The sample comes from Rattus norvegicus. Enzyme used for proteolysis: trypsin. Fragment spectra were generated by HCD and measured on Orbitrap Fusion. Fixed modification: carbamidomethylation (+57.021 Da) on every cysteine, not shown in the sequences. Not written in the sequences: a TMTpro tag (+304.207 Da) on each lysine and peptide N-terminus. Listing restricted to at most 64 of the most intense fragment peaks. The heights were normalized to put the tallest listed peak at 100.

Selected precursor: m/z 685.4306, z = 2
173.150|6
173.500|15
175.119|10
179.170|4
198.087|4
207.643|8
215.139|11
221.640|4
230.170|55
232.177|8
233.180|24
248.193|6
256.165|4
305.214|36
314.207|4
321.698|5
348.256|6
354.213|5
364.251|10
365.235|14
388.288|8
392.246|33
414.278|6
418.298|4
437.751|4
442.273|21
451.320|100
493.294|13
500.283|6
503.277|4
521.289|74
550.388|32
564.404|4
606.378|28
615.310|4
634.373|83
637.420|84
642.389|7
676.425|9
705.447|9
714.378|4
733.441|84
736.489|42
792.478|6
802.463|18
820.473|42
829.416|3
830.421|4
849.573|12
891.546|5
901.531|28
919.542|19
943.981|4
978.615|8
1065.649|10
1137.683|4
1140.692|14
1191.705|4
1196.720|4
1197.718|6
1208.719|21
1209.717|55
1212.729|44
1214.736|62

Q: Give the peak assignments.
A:
451.320,y1 +K
550.388,y2 +V
637.420,y3 +S
736.489,y4 +V
849.573,y5 +I
978.615,y6 +E
392.246,b1 +S
521.289,b2 +E
634.373,b3 +I
733.441,b4 +V
820.473,b5 +S
919.542,b6 +V
503.277,b2-H2O
802.463,b5-H2O
901.531,b6-H2O
364.251,a1
493.294,a2
606.378,a3
705.447,a4
792.478,a5
891.546,a6
676.425,p-H2O²⁺
305.214,cleaved tag

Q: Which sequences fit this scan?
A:
* SEIVSVK: near certain, 98%